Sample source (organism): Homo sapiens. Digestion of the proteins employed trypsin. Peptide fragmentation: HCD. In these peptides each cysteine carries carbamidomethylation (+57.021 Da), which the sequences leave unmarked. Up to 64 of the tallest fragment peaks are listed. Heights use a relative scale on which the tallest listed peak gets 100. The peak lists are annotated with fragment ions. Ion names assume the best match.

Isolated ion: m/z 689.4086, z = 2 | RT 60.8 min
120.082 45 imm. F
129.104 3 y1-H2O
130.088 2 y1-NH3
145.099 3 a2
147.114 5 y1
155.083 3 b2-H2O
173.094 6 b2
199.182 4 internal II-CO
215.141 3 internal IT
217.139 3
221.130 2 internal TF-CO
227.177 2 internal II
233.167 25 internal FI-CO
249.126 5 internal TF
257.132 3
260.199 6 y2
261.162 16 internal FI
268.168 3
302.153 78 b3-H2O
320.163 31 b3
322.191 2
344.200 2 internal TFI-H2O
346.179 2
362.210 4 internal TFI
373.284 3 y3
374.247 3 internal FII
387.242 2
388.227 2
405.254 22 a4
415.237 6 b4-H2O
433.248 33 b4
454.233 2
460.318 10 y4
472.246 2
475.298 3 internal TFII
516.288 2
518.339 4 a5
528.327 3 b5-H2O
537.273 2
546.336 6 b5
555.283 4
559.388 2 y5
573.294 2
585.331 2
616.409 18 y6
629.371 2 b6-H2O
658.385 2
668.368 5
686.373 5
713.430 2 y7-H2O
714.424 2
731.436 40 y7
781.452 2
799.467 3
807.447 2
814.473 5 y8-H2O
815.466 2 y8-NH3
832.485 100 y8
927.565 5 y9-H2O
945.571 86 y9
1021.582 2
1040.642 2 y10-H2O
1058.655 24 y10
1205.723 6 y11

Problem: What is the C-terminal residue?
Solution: Lysine, written K.

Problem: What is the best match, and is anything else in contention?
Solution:
#1 ATFIITN(+0.98)GVSLLK [0.99]

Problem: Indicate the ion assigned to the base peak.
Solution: The annotation at m/z 832.485 is y8, which stands for the last 8 residues (TNGVSLLK), charge 1+.

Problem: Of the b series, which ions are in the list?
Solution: b2, b3, b4 and b5.

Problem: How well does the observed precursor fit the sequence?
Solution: The calculated m/z comes out at 689.4030, for an error of +8.1 ppm.

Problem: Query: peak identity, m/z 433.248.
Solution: The signal at m/z 433.248 is annotated b4: the first 4 residues (ATFI), charge 1+.